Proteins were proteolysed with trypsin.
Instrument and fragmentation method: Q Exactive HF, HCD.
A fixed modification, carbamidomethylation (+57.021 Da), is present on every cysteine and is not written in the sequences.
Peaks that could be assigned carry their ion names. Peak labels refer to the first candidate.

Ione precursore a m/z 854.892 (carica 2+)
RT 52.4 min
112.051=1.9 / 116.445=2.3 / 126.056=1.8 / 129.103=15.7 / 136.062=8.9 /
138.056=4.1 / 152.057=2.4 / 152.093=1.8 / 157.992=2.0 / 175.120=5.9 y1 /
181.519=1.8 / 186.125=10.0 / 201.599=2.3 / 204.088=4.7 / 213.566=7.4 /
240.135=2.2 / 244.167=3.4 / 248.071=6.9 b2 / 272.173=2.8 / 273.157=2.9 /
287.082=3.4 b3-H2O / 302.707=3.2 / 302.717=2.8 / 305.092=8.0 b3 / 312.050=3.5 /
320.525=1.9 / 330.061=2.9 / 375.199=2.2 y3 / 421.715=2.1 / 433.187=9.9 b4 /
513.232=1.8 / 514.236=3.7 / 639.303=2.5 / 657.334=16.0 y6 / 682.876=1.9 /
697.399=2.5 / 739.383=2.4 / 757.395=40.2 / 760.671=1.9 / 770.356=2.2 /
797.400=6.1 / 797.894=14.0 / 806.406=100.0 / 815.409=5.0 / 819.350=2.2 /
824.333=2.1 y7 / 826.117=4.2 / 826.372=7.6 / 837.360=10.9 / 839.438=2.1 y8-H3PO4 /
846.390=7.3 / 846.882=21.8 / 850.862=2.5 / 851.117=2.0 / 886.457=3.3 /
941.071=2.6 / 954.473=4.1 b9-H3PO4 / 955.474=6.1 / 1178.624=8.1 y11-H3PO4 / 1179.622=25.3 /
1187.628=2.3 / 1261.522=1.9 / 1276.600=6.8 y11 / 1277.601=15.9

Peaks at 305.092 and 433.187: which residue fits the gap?
A gap of 128.095 fits lysine (K), residue mass 128.095.

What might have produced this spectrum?
CSGKPELLS(ph)PGQAER (firm)